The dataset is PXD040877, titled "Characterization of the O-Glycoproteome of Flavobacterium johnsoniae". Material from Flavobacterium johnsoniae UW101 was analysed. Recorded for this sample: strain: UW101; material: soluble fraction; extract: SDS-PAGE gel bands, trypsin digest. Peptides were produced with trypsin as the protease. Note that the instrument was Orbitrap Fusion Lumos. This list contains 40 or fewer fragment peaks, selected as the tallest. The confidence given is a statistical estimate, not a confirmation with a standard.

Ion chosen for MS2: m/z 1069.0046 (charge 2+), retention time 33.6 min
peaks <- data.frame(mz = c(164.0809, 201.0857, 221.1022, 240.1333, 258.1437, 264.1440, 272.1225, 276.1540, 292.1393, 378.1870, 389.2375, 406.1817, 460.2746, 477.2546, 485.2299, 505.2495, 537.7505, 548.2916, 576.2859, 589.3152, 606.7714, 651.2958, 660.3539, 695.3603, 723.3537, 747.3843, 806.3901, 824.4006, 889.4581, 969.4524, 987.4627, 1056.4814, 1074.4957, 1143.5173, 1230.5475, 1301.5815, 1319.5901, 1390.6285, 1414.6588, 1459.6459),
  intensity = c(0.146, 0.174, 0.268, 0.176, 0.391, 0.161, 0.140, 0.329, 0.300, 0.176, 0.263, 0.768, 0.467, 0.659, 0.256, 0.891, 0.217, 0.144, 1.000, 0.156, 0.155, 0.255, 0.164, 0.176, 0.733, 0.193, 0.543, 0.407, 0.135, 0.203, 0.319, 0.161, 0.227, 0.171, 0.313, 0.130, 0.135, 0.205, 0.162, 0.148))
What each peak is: 276.1540 is y2; 389.2375 is y3; 460.2746 is y4; 589.3152 is y5; 660.3539 is y6; 747.3843 is y7; 889.4581 is y9; 1414.6588 is y14; 164.0809 is b1; 221.1022 is b2; 292.1393 is b3; 406.1817 is b4; 505.2495 is b5; 576.2859 is b6; 723.3537 is b7; 824.4006 is b8; 987.4627 is b9; 1074.4957 is b10; 537.7505 is b10^2; 1319.5901 is b13; 1390.6285 is b14; 258.1437 is y2-H2O; 806.3901 is b8-H2O; 969.4524 is b9-H2O; 1056.4814 is b10-H2O; 1143.5173 is b11-H2O; 1230.5475 is b12-H2O; 1301.5815 is b13-H2O; 651.2958 is b13-H2O^2; 1459.6459 is b15-H2O; 264.1440 is a3; 378.1870 is a4; 477.2546 is a5; 548.2916 is a6; 695.3603 is a7; 201.0857 is AE internal; 272.1225 is AEA internal
Proposed sequence: [+26.0157]-HGANVAFTYSSSAASAEALEK [0.75]
Precursor neutral mass: 2135.995 Da